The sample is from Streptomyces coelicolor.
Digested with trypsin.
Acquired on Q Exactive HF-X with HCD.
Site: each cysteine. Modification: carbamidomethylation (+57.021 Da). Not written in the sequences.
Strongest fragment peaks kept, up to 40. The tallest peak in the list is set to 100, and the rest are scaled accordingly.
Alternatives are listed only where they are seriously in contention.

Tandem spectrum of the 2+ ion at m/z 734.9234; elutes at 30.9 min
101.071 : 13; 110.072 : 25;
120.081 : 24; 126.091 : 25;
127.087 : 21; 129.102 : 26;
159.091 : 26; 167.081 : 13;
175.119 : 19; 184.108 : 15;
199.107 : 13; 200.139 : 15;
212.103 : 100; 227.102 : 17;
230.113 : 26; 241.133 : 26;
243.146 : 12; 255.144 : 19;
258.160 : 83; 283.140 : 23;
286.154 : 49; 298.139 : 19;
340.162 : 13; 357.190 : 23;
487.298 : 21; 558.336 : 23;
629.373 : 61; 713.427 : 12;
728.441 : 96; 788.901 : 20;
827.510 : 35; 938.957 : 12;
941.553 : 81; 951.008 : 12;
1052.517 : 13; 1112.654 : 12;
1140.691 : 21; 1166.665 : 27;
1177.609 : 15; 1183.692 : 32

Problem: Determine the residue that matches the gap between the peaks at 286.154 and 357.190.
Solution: Peak-to-peak difference 71.036; matches alanine (A), residue mass 71.037.

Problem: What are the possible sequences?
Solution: WVAK(+43.01)NVVAAGLAAR [90%]

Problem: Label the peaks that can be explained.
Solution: {"728.44": "y8", "258.16": "a2", "941.55": "y10", "629.37": "y7", "286.15": "b2", "827.51": "y9", "1183.69": "y12", "1166.67": "y12-NH3", "159.09": "imm(W)", "357.19": "b3", "558.34": "y6", "487.30": "y5", "175.12": "y1", "243.15": "AK(+43.01) internal", "1112.65": "y11"}

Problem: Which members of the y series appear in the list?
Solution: y1, y5, y6, y7, y8, y9, y10, y11 and y12.

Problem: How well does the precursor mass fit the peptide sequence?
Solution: The theoretical m/z is 734.9228, which gives an error of +0.8 ppm.

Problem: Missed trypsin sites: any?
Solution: Zero.